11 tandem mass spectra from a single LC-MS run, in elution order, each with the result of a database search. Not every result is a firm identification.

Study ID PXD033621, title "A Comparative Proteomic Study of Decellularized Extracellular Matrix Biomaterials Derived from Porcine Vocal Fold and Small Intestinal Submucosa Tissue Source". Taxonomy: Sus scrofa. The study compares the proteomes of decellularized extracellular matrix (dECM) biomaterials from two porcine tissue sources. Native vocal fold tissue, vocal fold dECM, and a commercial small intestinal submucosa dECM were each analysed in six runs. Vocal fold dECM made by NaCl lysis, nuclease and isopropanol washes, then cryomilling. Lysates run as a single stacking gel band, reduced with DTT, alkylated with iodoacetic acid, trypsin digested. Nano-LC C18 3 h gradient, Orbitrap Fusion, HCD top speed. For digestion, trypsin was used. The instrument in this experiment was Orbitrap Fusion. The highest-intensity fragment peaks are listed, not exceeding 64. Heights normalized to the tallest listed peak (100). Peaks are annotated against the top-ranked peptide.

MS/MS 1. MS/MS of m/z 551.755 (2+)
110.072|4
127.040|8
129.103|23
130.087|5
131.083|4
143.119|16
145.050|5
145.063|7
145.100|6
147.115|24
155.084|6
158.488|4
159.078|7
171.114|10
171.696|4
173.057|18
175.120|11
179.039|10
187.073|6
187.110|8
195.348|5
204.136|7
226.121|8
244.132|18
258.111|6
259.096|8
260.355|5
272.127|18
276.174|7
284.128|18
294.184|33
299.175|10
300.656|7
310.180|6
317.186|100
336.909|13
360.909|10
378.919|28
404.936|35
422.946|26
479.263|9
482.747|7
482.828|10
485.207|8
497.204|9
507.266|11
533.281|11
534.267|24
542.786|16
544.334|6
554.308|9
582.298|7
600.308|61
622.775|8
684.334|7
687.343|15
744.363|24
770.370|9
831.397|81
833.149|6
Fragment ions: 147.115: y1, 204.136: y2, 317.186: y3, 600.308: y6, 300.656: y6++, 687.343: y7, 744.363: y8, 831.397: y9, 173.057: b2, 272.127: b3, 129.103: y1-H2O, 130.087: y1-NH3, 187.110: y2-NH3, 299.175: y3-H2O, 582.298: y6-H2O, 485.207: b6-H2O, 145.063: a2, 244.132: a3, 155.084: int. PG, 159.078: int. GE-CO, 187.073: int. GE, 284.128: int. PGE
Call: DGVSGSPGEP(ox)GK
Confidence in the match: 75%
Close rivals: n/a

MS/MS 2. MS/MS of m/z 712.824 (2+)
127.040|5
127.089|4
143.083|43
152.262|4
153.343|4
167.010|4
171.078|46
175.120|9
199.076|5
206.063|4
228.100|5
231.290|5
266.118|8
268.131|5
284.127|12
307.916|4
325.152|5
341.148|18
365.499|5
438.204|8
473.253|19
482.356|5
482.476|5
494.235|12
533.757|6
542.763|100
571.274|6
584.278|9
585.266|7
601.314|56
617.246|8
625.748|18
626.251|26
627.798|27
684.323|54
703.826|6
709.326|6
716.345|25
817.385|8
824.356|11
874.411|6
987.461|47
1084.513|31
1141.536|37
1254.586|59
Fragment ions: 175.120: y1, 987.461: y10, 494.235: y10++, 1084.513: y11, 542.763: y11++, 1141.536: y12, 571.274: y12++, 1254.586: y13, 627.798: y13++, 684.323: y14++, 171.078: b2, 284.127: b3, 341.148: b4, 438.204: b5, 533.757: y11-H2O++, 266.118: b3-H2O, 143.083: a2, 703.826: parent-H2O++, 268.131: int. P(ox)GP
Call: GP(ox)P(ox)GPTGANGP(ox)P(ox)GER
Confidence in the match: 40%
Close rivals: n/a

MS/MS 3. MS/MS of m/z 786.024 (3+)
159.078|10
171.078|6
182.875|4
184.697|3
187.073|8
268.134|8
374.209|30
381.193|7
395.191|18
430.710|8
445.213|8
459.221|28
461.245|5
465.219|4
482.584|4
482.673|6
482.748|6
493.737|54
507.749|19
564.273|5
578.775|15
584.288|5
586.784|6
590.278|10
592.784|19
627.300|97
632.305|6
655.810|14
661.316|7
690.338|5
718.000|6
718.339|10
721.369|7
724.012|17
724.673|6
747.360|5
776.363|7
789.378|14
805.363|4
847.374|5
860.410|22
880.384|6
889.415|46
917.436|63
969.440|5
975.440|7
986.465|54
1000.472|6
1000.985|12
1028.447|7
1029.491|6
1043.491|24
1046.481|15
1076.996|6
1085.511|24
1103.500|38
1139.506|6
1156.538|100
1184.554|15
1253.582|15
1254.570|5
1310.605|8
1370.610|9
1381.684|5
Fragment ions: 374.209: y4, 461.245: y5, 632.305: y7, 776.363: y9, 889.415: y10, 445.213: y10++, 986.465: y11, 493.737: y11++, 1043.491: y12, 1156.538: y13, 578.775: y13++, 1253.582: y14, 627.300: y14++, 1310.605: y15, 655.810: y15++, 1000.472: y23++, 1085.511: y25++, 724.012: y25+++, 187.073: b2, 847.374: b9, 975.440: b11, 1046.481: b12, 1103.500: b13, 1370.610: b16, 969.440: y11-NH3, 1139.506: y13-NH3, 718.339: y17-NH3++, 1076.996: y25-NH3++, 159.078: a2, 171.078: int. P(ox)G, 268.134: int. P(ox)GP, 590.278: int. P(ox)GPQGH
Call: GEP(ox)GPQGHAGAAGPP(ox)GPP(ox)GSNGSP(ox)GGK
Confidence in the match: 70%
Close rivals: n/a

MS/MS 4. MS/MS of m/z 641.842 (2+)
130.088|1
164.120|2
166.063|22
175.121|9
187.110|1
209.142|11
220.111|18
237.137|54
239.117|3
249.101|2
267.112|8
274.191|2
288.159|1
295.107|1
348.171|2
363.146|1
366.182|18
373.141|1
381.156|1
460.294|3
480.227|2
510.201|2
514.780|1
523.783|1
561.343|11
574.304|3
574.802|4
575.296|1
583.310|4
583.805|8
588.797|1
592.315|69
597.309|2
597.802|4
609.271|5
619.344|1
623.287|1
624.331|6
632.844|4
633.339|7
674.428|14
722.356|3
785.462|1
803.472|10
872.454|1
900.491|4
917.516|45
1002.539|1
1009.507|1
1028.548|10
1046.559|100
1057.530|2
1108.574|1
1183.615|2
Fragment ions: 175.121: y1, 274.191: y2, 460.294: y3, 561.343: y4, 674.428: y5, 803.472: y6, 917.516: y7, 1046.559: y8, 523.783: y8++, 1183.615: y9, 592.315: y9++, 237.137: b2, 366.182: b3, 480.227: b4, 609.271: b5, 722.356: b6, 1009.507: b8, 1108.574: b9, 785.462: y6-H2O, 900.491: y7-NH3, 1028.548: y8-H2O, 514.780: y8-H2O++, 583.310: y9-H2O++, 583.805: y9-NH3++, 348.171: b3-H2O, 209.142: a2, 632.844: parent-H2O++, 633.339: parent-NH3++, 239.117: int. HE-CO, 249.101: int. HE-H2O, 267.112: int. HE, 288.159: int. TK(cm), 363.146: int. HEN-H2O, 373.141: int. ENE, 381.156: int. HEN, 510.201: int. HENE
Call: VHENEITK(cm)VR
Confidence in the match: 75%
Close rivals: n/a

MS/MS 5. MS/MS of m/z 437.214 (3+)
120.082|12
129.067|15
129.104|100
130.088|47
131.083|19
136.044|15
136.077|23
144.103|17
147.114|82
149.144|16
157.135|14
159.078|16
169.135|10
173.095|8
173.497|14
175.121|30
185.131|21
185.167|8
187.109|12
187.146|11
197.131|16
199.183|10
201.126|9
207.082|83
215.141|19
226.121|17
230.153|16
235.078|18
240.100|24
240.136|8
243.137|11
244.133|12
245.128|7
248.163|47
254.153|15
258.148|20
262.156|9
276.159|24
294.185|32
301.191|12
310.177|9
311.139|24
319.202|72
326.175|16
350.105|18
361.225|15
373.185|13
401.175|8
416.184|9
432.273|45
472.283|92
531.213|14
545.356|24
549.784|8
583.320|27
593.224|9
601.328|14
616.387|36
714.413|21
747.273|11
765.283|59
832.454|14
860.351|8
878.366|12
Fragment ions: 147.114: y1, 248.163: y2, 319.202: y3, 832.454: y8, 235.078: b2, 350.105: b3, 593.224: b5, 765.283: b7, 878.366: b8, 129.104: y1-H2O, 130.088: y1-NH3, 230.153: y2-H2O, 301.191: y3-H2O, 747.273: b7-H2O, 860.351: b8-H2O, 136.044: a1, 207.082: a2, 416.184: int. DKDG
Call: M(diox)ADKDGDLIATK
Confidence in the match: 90%
Close rivals: n/a

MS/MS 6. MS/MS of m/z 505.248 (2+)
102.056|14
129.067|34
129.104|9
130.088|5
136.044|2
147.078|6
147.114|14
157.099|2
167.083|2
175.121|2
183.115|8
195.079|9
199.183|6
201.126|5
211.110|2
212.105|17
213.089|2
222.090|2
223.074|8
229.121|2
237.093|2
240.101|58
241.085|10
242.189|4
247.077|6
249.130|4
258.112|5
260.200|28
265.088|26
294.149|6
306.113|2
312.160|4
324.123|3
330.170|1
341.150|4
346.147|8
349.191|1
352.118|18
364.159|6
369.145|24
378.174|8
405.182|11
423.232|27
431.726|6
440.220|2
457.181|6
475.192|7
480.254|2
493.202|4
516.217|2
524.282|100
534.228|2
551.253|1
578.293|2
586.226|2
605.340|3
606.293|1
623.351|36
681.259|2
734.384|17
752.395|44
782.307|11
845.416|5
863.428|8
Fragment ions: 147.114: y1, 260.200: y2, 423.232: y3, 524.282: y4, 623.351: y5, 752.395: y6, 258.112: b2, 129.104: y1-H2O, 130.088: y1-NH3, 242.189: y2-H2O, 605.340: y5-H2O, 734.384: y6-H2O, 863.428: y7-NH3, 431.726: y7-H2O++, 240.101: b2-H2O, 241.085: b2-NH3, 369.145: b3-H2O, 102.056: a1, 183.115: int. VT-H2O, 201.126: int. VT, 211.110: int. EV-H2O, 229.121: int. EV, 237.093: int. TM(diox)-CO, 247.077: int. TM(diox)-H2O, 265.088: int. TM(diox), 312.160: int. EVT-H2O, 330.170: int. EVT, 346.147: int. VTM(diox)-H2O, 364.159: int. VTM(diox), 378.174: int. TM(diox)L, 493.202: int. EVTM(diox)
Call: EQEVTM(diox)LK
Confidence in the match: 90%
Close rivals: n/a

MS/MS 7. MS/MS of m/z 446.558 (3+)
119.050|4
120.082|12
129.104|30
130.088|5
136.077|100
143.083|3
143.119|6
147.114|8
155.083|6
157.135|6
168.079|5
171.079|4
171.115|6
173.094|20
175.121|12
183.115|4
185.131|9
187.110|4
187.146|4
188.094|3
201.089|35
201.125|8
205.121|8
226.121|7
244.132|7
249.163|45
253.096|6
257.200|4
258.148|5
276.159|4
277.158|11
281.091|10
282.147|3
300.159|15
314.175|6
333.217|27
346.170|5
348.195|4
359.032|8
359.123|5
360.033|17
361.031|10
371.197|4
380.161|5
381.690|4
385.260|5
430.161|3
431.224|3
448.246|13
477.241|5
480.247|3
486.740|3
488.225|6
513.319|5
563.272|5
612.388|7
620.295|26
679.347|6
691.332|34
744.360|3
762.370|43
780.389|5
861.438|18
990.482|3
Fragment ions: 147.114: y1, 333.217: y2, 448.246: y3, 563.272: y4, 620.295: y5, 691.332: y6, 346.170: y6++, 762.370: y7, 381.690: y7++, 861.438: y8, 431.224: y8++, 990.482: y9, 277.158: b2, 348.195: b3, 477.241: b4, 129.104: y1-H2O, 130.088: y1-NH3, 744.360: y7-H2O, 486.740: y9-H2O++, 249.163: a2, 143.083: int. AA, 143.119: int. VA-CO, 157.135: int. LA-CO, 171.115: int. VA, 173.094: int. AE-CO, 185.131: int. LA, 201.089: int. AE, 282.147: int. AEV-H2O, 300.159: int. AEV, 314.175: int. LAE, 359.123: int. AGDD, 371.197: int. AEVA, 136.077: imm. Y
Call: YLAEVAAGDDK(cm)K
Confidence in the match: 70%
Close rivals: n/a

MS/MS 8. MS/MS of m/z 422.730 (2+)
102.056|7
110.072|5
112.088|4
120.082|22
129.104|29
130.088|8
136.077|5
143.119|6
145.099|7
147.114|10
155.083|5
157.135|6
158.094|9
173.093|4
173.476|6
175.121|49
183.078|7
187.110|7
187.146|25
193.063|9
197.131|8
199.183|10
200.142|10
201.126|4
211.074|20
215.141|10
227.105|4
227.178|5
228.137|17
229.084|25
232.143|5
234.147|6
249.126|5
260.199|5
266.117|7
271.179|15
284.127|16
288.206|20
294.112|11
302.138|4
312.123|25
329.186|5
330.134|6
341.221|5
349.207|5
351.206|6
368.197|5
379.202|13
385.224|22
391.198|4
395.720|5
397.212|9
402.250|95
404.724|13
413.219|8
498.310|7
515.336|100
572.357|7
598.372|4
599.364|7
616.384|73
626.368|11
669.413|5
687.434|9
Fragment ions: 175.121: y1, 288.206: y2, 402.250: y3, 515.336: y4, 616.384: y5, 229.084: b2, 330.134: b3, 158.094: y1-NH3, 271.179: y2-NH3, 385.224: y3-NH3, 498.310: y4-NH3, 598.372: y5-H2O, 669.413: y6-H2O, 211.074: b2-H2O, 312.123: b3-H2O, 302.138: a3, 145.099: int. AT-CO, 155.083: int. AT-H2O, 173.093: int. AT, 187.146: int. TL-CO, 197.131: int. TL-H2O, 200.142: int. LN-CO, 215.141: int. TL, 228.137: int. LN, 329.186: int. TLN, 341.221: int. LNL, 102.056: imm. E, 112.088: imm. R-NH3
Call: (fo)-EATLNLR
Confidence in the match: 90%
Close rivals: n/a

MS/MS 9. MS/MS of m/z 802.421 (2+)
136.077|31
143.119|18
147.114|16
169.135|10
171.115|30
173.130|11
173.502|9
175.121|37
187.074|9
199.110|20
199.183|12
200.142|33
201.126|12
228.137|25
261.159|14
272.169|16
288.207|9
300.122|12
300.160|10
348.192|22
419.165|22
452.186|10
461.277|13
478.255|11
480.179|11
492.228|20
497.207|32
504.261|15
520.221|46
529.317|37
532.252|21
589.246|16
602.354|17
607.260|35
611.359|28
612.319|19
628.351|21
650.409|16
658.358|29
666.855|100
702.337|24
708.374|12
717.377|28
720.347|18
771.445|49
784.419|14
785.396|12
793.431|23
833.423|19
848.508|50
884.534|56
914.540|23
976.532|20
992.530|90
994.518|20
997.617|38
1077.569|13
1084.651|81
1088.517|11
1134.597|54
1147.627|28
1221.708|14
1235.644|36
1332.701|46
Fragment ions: 147.114: y1, 261.159: y3, 348.192: y4, 461.277: y5, 914.540: y10, 1077.569: y11, 1134.597: y12, 1235.644: y13, 1332.701: y14, 666.855: y14++, 717.377: y15++, 171.115: b2, 708.374: y15-H2O++, 785.396: b8-H2O, 143.119: a2, 793.431: parent-H2O++, 300.160: int. TPT, 419.165: int. PTGM(diox), 532.252: int. PTGM(diox)L
Call: GLTPTGM(diox)LPSGVLSGGK
Confidence in the match: 90%
Close rivals: n/a

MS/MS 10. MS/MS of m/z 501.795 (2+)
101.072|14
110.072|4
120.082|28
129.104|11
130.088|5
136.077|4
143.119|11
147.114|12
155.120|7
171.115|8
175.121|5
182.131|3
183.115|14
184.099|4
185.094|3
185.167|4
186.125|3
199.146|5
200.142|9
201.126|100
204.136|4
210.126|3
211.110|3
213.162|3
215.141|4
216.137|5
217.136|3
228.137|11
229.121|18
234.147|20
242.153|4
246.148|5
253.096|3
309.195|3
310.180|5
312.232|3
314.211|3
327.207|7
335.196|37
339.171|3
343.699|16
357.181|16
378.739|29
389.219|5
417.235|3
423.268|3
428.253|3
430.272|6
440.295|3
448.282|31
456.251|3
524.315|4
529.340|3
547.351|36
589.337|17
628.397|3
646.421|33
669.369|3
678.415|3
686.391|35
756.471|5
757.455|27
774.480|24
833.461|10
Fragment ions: 147.114: y1, 234.147: y2, 335.196: y3, 448.282: y4, 547.351: y5, 646.421: y6, 774.480: y7, 229.121: b2, 357.181: b3, 456.251: b4, 129.104: y1-H2O, 130.088: y1-NH3, 216.137: y2-H2O, 430.272: y4-H2O, 529.340: y5-H2O, 756.471: y7-H2O, 757.455: y7-NH3, 378.739: y7-H2O++, 211.110: b2-H2O, 339.171: b3-H2O, 201.126: a2, 428.253: a4, 185.167: int. VL-CO, 199.146: int. VV, 200.142: int. QV-CO, 213.162: int. VL, 215.141: int. LT, 228.137: int. QV, 242.153: int. LQ, 312.232: int. VVL, 314.211: int. VLT, 327.207: int. QVV, 440.295: int. LQVV, 101.072: imm. Q
Call: N(deam)LQVVLTSK
Confidence in the match: 99%
Close rivals: n/a

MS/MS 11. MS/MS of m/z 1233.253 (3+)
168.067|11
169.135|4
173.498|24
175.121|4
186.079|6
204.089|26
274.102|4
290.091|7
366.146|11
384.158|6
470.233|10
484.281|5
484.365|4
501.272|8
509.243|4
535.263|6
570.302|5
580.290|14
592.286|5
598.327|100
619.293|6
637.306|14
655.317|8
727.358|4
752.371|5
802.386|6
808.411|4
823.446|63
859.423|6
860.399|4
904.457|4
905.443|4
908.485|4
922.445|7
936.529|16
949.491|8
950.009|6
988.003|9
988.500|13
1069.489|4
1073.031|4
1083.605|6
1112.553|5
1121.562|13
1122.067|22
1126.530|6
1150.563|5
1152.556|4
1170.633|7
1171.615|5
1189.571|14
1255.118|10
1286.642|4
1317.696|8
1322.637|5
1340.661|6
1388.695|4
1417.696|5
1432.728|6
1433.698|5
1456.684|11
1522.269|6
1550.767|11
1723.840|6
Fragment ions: 501.272: y4, 598.327: y5, 823.446: y7, 936.529: y8, 1083.605: y9, 1170.633: y10, 1317.696: y11, 1432.728: y12, 988.003: y18++, 1073.031: y20++, 1121.562: y21++, 1255.118: y24++, 1388.695: y27++, 1522.269: y30++, 1550.767: y31++, 274.102: b3, 655.317: b8, 752.371: b9, 922.445: b11, 1189.571: b14, 1286.642: b15, 1456.684: b17, 1723.840: b20, 1112.553: y21-H2O++, 384.158: b5-H2O, 580.290: b7-H2O, 637.306: b8-H2O, 509.243: int. P(ox)GPPSG, 535.263: int. PP(ox)GPP(ox)G, 988.500: y18++ isotope, 1122.067: y21++ isotope
Call: TGDAGPVGPP(ox)GPP(ox)GPP(ox)GPP(ox)GPPSGGFDFSFLPQPPQEK
Confidence in the match: 35%
Close rivals: n/a